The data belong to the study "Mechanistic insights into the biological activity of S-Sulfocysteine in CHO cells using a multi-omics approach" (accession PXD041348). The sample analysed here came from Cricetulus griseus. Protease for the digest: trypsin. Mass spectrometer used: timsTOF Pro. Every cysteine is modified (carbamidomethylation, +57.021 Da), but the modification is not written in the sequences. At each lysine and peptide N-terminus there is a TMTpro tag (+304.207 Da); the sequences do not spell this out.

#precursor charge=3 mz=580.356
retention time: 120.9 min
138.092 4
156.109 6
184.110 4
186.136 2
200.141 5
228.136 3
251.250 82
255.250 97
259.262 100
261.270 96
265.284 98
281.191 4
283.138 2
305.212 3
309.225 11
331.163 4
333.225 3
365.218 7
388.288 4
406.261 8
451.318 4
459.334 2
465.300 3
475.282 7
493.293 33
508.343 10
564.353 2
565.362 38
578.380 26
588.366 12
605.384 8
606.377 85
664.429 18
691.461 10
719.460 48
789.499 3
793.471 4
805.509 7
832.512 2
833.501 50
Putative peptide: TSLINLEVGGK, 99%
PTMs: only the fixed ones; Formula: C65[13C]14H137N15[15N]4O23; Backbone bonds with an ion: 10 of 10; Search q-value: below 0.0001; From protein: Condensin complex subunit 1 (Ncapd2, A0A9J7GFE8); Location: 138-148; Neutral mass: 1738.046 Da; Order not shown by the fragments: none
Identified fragments: 305.212 [whole tag] | 406.261 [b1] | 451.318 [y1] | 465.300 [a2] | 475.282 [b2-H2O] | 493.293 [b2] | 508.343 [y2] | 565.362 [y3] | 578.380 [a3] | 588.366 [b3-H2O] | 606.377 [b3] | 664.429 [y4] | 691.461 [a4] | 719.460 [b4] | 793.471 [y5] | 805.509 [a5] | 833.501 [b5]